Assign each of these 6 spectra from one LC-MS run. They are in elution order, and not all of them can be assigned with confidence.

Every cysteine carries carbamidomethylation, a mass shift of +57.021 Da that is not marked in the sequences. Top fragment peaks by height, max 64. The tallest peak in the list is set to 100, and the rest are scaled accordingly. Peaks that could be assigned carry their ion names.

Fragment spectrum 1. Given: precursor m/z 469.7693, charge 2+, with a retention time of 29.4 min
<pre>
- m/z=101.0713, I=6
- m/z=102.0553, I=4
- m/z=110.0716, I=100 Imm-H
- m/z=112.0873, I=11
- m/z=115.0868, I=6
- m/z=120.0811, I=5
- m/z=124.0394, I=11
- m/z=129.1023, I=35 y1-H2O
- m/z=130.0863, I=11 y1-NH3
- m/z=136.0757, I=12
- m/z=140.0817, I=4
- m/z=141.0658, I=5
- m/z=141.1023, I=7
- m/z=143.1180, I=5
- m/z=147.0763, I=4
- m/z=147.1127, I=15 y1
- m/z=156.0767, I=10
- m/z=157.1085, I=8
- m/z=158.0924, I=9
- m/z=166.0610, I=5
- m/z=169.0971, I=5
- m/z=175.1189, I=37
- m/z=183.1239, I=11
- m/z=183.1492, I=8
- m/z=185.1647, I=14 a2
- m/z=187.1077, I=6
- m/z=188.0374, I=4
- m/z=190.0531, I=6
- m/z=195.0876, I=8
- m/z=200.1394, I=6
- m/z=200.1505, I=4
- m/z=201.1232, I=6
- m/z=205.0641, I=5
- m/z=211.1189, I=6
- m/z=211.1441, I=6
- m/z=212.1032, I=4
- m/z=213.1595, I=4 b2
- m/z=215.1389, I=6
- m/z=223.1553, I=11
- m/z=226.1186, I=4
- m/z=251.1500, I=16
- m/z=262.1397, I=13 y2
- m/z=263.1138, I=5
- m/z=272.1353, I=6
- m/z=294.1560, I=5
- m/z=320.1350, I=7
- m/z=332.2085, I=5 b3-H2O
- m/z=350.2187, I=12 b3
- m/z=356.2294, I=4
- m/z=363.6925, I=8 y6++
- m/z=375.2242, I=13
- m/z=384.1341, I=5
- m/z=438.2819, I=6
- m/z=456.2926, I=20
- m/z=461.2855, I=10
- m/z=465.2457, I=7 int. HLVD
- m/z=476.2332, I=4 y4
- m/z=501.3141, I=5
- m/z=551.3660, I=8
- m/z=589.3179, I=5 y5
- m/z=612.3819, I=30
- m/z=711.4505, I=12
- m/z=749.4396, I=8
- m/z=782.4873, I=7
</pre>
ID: LVHLVDDK (confidence 0.98)

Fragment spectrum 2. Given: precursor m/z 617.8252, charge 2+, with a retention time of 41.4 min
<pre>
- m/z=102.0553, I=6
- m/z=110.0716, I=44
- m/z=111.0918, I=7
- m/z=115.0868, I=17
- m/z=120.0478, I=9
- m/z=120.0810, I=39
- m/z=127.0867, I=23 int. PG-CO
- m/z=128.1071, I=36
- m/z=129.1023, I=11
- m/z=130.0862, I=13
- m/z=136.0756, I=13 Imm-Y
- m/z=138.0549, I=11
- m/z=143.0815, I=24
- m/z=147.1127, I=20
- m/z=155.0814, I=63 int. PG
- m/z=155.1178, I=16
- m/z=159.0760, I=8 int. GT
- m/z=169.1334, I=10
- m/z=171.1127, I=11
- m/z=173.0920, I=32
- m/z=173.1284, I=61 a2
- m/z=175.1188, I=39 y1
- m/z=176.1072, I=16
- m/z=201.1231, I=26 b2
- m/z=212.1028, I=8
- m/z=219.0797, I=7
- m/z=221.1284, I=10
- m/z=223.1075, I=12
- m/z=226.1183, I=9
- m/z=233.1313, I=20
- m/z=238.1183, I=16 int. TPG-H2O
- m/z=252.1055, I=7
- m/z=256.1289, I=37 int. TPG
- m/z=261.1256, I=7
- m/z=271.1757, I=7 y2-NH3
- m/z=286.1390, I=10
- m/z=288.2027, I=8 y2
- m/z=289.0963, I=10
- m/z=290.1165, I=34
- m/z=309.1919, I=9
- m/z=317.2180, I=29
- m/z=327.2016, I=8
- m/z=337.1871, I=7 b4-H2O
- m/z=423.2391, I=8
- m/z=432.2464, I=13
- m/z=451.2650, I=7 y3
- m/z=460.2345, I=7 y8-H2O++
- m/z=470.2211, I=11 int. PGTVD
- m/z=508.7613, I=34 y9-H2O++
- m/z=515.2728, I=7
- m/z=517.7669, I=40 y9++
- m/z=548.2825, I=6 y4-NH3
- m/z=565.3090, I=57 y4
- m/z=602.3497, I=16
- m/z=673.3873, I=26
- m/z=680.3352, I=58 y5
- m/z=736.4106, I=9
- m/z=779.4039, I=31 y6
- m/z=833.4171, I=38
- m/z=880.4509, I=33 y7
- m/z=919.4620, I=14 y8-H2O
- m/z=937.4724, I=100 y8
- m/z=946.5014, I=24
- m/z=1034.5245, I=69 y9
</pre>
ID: VTPGTVDNYLR (confidence 0.99)

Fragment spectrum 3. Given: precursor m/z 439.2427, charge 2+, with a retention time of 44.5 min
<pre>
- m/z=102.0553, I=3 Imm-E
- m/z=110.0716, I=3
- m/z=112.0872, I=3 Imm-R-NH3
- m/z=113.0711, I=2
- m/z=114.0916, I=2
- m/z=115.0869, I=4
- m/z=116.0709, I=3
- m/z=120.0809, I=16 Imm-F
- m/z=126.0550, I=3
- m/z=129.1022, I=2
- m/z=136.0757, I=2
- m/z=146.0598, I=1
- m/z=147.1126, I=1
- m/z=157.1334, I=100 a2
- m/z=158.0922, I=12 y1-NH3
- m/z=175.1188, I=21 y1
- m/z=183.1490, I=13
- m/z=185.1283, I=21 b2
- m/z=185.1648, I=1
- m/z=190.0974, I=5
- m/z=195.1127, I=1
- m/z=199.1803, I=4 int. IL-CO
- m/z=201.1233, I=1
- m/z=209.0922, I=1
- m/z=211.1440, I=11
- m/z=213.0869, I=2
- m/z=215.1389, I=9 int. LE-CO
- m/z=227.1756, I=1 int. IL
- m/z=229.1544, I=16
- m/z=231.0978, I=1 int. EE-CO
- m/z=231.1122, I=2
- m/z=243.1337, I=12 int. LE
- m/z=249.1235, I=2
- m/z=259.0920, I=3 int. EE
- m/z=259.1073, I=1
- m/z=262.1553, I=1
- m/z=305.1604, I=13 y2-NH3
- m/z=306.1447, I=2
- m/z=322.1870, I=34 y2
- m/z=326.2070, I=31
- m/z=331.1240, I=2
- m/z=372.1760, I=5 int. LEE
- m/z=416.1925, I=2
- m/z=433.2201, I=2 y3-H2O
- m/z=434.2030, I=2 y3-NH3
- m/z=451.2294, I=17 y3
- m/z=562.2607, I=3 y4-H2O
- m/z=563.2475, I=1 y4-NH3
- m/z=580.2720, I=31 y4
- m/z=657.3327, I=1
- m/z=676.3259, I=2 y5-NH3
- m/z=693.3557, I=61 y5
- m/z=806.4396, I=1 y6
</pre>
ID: AILEEFR (confidence 0.99)

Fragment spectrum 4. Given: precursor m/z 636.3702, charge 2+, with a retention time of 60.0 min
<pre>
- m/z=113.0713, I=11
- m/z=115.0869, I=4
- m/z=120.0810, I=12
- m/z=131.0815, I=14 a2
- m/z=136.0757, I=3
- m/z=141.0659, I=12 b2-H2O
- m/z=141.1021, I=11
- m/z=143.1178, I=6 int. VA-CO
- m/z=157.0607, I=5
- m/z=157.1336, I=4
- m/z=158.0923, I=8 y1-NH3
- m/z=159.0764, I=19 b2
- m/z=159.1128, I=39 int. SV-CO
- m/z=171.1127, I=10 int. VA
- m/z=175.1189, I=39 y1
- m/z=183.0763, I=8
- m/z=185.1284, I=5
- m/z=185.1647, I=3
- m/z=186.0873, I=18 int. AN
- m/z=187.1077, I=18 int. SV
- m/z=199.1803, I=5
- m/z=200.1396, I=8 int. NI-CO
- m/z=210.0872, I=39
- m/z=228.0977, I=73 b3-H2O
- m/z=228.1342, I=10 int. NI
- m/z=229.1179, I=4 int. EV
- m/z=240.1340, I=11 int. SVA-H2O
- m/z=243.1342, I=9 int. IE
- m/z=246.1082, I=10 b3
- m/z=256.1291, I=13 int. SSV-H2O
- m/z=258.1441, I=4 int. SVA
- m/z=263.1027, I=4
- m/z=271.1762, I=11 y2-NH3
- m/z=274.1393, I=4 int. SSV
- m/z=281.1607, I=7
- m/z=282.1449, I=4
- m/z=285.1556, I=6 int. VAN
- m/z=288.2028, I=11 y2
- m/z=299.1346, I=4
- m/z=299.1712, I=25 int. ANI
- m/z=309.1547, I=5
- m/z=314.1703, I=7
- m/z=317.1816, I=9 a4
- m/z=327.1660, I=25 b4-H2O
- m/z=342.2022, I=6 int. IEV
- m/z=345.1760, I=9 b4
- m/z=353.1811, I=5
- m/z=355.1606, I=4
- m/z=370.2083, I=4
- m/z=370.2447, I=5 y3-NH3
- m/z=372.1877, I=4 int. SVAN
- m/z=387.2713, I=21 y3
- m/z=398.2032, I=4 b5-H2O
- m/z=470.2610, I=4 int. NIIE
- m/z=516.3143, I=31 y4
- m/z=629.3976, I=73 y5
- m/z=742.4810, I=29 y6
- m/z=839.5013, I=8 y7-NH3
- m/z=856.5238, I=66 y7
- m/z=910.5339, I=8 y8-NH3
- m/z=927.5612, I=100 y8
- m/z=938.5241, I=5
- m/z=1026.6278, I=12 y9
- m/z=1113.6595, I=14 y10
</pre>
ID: ASSVANIIEVLR (confidence 0.99)

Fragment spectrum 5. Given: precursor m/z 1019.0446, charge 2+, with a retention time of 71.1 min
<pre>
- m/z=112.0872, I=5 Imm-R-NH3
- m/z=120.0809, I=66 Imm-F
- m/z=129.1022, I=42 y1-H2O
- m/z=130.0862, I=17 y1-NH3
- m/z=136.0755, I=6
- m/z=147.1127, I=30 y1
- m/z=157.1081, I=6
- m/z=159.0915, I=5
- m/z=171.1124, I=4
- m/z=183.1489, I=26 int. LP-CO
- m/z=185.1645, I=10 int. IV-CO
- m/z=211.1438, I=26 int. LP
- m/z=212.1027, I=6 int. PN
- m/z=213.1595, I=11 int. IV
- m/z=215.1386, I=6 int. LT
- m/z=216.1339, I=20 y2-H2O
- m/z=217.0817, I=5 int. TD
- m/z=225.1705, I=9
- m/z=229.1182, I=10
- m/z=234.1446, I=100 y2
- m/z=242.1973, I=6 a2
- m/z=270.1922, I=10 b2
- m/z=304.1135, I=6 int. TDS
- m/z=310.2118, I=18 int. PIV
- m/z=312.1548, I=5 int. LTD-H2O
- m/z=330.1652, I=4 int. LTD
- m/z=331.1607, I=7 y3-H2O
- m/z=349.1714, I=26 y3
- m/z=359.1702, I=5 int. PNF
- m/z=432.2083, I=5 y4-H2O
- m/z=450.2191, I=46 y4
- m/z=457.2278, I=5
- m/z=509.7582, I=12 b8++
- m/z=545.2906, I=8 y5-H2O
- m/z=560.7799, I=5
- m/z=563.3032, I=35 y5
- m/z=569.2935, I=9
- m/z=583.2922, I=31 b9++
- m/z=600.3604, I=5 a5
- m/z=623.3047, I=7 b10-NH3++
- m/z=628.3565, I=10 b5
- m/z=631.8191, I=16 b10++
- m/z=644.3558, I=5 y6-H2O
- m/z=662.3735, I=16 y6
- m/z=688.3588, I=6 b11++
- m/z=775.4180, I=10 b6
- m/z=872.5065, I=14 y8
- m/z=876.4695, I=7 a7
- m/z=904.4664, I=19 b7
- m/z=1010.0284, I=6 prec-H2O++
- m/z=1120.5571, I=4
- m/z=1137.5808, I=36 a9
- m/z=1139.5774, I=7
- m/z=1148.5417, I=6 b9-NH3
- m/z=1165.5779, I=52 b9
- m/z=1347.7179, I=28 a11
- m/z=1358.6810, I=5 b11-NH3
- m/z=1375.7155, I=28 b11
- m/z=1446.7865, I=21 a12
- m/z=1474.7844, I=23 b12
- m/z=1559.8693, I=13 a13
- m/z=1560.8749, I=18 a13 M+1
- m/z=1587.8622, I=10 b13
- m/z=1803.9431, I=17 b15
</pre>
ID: RLPNFFENFPIVLTDSK (confidence 0.99)

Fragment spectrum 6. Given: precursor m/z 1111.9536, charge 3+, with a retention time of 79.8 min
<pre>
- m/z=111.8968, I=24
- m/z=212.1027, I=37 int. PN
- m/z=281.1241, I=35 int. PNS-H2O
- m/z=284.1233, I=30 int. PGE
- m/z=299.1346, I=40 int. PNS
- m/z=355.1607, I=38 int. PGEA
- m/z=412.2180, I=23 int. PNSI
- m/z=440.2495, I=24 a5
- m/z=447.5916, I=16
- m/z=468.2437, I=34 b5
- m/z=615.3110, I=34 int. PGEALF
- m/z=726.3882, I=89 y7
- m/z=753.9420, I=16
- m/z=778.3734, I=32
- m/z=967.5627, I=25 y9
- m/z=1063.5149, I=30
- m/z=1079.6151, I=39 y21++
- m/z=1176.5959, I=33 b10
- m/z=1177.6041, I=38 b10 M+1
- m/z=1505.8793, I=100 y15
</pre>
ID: IPGEALFYWVPNSIIQPTGVLAIKPAPATNR (confidence 0.60)

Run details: Derived from Synechococcus elongatus PCC 7942 = FACHB-805. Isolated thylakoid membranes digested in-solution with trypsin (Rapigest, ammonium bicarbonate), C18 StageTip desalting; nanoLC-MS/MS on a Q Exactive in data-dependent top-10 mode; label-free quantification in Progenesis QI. Digested with trypsin. These spectra were measured on Q Exactive.